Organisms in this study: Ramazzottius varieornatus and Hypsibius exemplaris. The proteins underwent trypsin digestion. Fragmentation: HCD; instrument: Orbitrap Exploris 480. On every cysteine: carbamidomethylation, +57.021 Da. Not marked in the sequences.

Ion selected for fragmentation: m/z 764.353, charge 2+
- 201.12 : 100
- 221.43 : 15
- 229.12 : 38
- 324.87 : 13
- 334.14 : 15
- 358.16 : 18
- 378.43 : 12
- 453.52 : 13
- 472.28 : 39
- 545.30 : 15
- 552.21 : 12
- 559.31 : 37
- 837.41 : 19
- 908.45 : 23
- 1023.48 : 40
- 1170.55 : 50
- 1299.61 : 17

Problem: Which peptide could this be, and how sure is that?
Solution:
  DLEFDAFMSPVEK	confident

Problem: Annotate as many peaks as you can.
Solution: y4 (472.28), y5 (559.31), y7 (837.41), y8 (908.45), y9 (1023.48), y10 (1170.55), y11 (1299.61), b2 (229.12), b3 (358.16), a2 (201.12)

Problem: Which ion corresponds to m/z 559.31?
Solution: The signal at m/z 559.31 corresponds to y5, namely the last 5 residues (SPVEK), charge 1+.

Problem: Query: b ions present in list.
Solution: b2 and b3.

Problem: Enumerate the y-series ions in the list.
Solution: y4, y5, y7, y8, y9, y10 and y11.

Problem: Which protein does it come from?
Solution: Cytochrome c oxidase subunit 2 (cox2, A0A1C9ZP12, Ramazzottius varieornatus), residues 115 to 127.